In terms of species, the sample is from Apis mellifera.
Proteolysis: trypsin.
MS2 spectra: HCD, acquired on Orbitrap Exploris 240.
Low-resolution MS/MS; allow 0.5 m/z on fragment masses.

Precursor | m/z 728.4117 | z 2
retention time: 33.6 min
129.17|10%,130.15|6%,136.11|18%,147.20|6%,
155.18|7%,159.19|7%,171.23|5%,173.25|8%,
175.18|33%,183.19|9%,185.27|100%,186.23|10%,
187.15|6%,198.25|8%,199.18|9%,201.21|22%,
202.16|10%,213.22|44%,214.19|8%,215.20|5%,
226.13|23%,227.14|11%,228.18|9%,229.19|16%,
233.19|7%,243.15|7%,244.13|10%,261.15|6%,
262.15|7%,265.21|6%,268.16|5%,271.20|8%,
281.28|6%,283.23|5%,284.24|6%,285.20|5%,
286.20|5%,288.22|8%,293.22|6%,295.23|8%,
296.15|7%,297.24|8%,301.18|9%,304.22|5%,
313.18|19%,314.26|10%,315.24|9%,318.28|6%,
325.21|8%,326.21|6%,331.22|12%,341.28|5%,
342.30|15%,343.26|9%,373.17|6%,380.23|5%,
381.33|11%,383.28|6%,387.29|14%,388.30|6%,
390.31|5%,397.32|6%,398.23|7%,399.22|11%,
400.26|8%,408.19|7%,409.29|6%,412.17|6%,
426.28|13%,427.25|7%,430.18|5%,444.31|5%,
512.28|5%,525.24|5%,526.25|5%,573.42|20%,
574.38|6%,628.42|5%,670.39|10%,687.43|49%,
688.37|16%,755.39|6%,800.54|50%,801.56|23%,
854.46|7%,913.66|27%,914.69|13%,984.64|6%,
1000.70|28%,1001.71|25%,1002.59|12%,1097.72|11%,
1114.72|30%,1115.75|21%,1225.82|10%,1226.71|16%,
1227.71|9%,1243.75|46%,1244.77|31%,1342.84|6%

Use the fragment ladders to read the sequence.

With a charge of 2+, the precursor at m/z 728.4117 amounts to 1454.809 Da as a neutral molecule.

The y series goes from the C-terminus, and its starting value is water plus a proton (19.018):
y1 175.18: +156.16 = R
y2 288.22: +113.04 = L/I
y3 387.29: +99.07 = V
y(n) 573.42: +186.13 = a gap that could be W, or A + D, or E + G, or S + V
y(n) 687.43: +114.01 = N
y(n) 800.54: +113.11 = L/I
y(n) 913.66: +113.12 = L/I
y(n) 1000.70: +87.04 = S
y(n) 1114.72: +114.02 = N
y(n) 1243.75: +129.03 = E
y(n) 1342.84: +99.09 = V
MH+ exceeds the last y ion by 112.98, corresponding to L/I

b fragments, read from the N-terminus, starting with one proton (1.007):
b2 213.22: +212.21 = a gap that could be D + P, or L/I + V
b3 342.30: +129.08 = E

That gives LVENSLLN<186.13>VLR; these steps do not settle the rest. Leu and Ile weigh the same, so both are written L.

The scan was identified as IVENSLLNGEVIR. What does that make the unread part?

186.13 = GE (calculated 186.064)
Its calculated mass is 1454.809 Da, and the precursor gives 1454.809.

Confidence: confident, 99%
Matched peaks: 185.27 -> a(2), 800.54 -> y(7), 687.43 -> y(6), 1243.75 -> y(11), 213.22 -> b(2), 175.18 -> y(1), 1244.77 -> y(11)+i, 1114.72 -> y(10), 1000.70 -> y(9), 913.66 -> y(8), 801.56 -> y(7)+i, 1115.75 -> y(10)+i, 573.42 -> y(5), 1226.71 -> y(11)-17, 688.37 -> y(6)+i, 342.30 -> b(3), 387.29 -> y(3), 914.69 -> y(8)+i, 1097.72 -> y(10)-17, 1225.82 -> y(11)-18, 670.39 -> y(6)-17, 1227.71 -> y(11)-17+i, 325.21 -> b(3)-17, 288.22 -> y(2), 271.20 -> y(2)-17, 1342.84 -> y(12), 574.38 -> y(5)+i, 628.42 -> a(6)